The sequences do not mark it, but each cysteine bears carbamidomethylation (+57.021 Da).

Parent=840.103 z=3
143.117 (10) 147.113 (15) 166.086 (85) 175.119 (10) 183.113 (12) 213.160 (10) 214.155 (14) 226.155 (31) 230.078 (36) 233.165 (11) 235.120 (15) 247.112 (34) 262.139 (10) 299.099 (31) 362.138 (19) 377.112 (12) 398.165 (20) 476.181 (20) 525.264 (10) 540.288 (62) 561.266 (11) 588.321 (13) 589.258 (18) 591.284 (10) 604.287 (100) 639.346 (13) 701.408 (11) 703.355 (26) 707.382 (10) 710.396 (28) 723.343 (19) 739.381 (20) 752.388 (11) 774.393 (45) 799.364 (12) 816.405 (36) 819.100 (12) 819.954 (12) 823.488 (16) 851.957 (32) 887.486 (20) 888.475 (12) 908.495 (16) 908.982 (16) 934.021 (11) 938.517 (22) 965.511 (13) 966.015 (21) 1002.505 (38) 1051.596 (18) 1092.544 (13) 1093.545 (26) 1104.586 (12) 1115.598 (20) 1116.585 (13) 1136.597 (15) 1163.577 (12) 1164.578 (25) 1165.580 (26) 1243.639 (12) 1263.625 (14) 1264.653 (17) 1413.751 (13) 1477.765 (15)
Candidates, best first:
1. VM[+15.9949]DNLNLPKPHQIDIAVPANM[+15.9949]R | 99%
Theoretical neutral mass: 2517.2832 Da; Cleavages seen: 15 of 21; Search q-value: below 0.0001; Organism: Rattus norvegicus; Order not fixed by the main ion series: V1-M2, P8-K9, P10-H11, P18-M21
Annotation: 175.119: y1 | 604.287: y5 | 703.355: y6 | 774.393: y7 | 887.486: y8 | 1002.505: y9 | 1115.598: y10 | 1243.639: y11 | 1477.765: y13 | 739.381: y13++ | 851.957: y15++ | 908.495: y16++ | 965.511: y17++ | 1136.597: y20++ | 247.112: b2 | 362.138: b3 | 476.181: b4 | 589.258: b5 | 540.288: y5-CH4SO | 710.396: y7-CH4SO | 1051.596: y10-CH4SO | 1413.751: y13-CH4SO | 707.382: y13-CH4SO++ | 819.954: y15-CH4SO++ | 183.113: b2-CH4SO | 525.264: b5-CH4SO | 799.364: b7-NH3 | 1163.577: b21-H2O++ | 561.266: a5 | 377.112: internal M[+15.9949]DN | 588.321: internal PKPHQ | 701.408: internal PKPHQI | 966.015: y17++ 13C

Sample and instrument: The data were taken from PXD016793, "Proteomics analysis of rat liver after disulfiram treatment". In terms of species, the sample is from Rattus norvegicus. The sample: strain: Sprague-Dawley; material: liver; treatment: none (standard diet alone); dose: 0 mg/kg body weight; medium: standard diet; time: 12 weeks. Enzyme used for proteolysis: trypsin. MS/MS on Q Exactive, fragmentation by HCD.